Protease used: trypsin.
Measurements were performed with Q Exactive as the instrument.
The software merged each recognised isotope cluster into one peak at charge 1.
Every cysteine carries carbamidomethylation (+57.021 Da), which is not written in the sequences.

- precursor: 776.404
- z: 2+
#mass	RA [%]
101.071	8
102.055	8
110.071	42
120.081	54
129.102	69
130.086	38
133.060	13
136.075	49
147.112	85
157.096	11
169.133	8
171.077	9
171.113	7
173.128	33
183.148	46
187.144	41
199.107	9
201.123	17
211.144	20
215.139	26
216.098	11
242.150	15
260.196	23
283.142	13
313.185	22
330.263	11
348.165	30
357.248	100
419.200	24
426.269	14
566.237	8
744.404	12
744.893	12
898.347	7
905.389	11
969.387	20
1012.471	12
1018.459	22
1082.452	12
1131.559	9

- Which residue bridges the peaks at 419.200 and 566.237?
  They sit 147.037 apart, and that matches methionine (M) with oxidation (residue mass 147.035).

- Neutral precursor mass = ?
  It comes to 1550.793 Da, via (m/z − 1.00728) × 2.

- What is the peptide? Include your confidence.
  1. (pyro)-QVHAM(ox)GGM(ox)AALIPIK [0.99]

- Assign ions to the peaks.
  {"101.07": "Imm-Q", "110.07": "Imm-H", "129.10": "y1-H2O", "130.09": "y1-NH3", "147.11": "y1", "260.20": "y2", "348.17": "b3", "357.25": "y3", "419.20": "b4", "566.24": "b5", "744.40": "p-CH4SO++", "898.35": "b9", "905.39": "b10-CH4SO", "969.39": "b10", "1131.56": "b12-CH4SO"}

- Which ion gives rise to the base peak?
  The annotation at m/z 357.248 is y3, which stands for the last 3 residues (PIK), charge 1+.

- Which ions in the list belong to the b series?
  b3, b4, b5, b9 and b10.